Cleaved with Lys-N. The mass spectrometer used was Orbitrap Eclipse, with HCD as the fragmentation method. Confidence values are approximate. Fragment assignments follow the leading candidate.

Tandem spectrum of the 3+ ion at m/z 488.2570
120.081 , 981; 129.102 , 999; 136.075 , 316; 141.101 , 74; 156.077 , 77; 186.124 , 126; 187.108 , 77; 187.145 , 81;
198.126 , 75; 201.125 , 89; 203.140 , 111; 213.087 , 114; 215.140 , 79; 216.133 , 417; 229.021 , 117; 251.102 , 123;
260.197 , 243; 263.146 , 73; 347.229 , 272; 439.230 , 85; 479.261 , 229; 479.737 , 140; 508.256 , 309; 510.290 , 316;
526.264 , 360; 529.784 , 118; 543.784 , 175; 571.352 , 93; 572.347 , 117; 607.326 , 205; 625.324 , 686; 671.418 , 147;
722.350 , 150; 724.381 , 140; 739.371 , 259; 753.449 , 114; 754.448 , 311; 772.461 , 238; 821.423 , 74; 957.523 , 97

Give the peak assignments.
- 120.081: immonium F
- 136.075: immonium Y
- 187.108: SV internal
- 216.133: SK internal
- 251.102: YS internal
- 260.197: y2
- 347.229: y3
- 439.230: b3
- 508.256: b4-18
- 510.290: y4
- 526.264: b4
- 607.326: b5-18
- 625.324: b5
- 722.350: b6-17
- 724.381: y6
- 739.371: b6
- 821.423: b7-17

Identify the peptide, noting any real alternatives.
- KFYSVNVDYSKL (prob. 99%)